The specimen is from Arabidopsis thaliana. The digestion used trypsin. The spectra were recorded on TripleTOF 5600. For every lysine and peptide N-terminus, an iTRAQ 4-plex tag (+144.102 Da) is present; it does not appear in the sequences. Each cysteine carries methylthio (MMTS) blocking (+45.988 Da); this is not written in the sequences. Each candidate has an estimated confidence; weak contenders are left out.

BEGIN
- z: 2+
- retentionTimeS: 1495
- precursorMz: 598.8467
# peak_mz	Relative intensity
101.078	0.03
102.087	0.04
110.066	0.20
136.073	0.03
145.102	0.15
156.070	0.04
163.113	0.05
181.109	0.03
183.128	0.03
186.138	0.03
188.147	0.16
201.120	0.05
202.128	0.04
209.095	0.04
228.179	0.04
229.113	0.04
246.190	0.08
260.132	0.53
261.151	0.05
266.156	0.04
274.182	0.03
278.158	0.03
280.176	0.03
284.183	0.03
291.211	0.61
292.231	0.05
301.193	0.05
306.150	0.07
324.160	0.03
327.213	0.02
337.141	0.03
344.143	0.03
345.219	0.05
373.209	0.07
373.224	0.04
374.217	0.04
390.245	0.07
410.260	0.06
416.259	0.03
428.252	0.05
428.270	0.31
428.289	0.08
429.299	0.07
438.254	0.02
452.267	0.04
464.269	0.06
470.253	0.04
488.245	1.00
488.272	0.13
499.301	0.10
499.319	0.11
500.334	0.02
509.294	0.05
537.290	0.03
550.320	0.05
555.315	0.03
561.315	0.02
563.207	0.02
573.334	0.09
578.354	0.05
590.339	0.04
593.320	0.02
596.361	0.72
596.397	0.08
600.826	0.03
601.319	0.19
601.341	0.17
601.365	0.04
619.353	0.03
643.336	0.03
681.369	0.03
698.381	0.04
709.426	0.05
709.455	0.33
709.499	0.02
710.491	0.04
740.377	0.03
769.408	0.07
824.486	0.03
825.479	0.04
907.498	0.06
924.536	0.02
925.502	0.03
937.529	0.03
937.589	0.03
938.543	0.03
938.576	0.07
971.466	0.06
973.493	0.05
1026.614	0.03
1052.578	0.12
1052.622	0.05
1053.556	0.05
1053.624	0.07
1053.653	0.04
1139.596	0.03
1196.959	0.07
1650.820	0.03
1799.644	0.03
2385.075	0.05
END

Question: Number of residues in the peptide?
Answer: Residue count: 8.

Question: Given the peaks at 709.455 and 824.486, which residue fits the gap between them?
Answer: The gap equals 115.031 and corresponds to aspartate (D), which has a residue mass of 115.027.

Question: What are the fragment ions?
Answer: y(1) +K (291.21); y(2) +H (428.27); y(3) +A (499.32); y(4) +P (596.36); y(5) +L (709.46); y(6) +D (824.49); b(1) +D (260.13); b(2) +L (373.22); b(3) +D (488.25); b(4) +L (601.34); b(5) +P (698.38); b(6) +A (769.41); y(2)-H2O (410.26); y(4)-H2O (578.35); a(2) (345.22); a(4) (573.33); precursor-NH3^2 (590.34)

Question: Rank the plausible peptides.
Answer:
* DLDLPAHK [0.99]

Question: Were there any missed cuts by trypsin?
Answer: Zero missed sites.

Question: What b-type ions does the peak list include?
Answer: b1, b2, b3, b4, b5 and b6.

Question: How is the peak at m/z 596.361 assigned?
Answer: Peak m/z 596.361 -> y(4): the last 4 residues (PAHK), charge 1+.